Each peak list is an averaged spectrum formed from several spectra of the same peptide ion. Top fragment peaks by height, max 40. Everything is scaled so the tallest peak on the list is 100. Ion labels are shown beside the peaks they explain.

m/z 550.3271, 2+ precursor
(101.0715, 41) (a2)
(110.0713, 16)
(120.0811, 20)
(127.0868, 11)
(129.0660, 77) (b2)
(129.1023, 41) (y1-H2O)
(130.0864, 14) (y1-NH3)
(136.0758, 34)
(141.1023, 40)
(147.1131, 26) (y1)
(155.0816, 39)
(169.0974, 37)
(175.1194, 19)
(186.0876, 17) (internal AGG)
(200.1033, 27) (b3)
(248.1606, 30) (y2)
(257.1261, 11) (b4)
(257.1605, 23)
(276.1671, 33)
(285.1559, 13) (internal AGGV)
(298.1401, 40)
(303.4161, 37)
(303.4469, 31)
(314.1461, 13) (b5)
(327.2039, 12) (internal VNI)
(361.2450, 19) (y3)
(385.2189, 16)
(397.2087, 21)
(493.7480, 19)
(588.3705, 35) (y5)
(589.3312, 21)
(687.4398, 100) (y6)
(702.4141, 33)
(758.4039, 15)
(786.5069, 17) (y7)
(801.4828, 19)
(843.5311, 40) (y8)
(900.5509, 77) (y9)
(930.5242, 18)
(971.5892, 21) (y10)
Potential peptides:
- GAAGGVVNIITK (99%)
Formula: C48H86N14O15
Explained intensity: 54%
Protein: Ferrienterobactin receptor (fepA, P05825)
Position in protein: 158-169
Species: Escherichia coli
Stretches of unproven order: G1-A2, N8-I9

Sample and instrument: Sample organism: Escherichia coli. Fragmentation was carried out by HCD.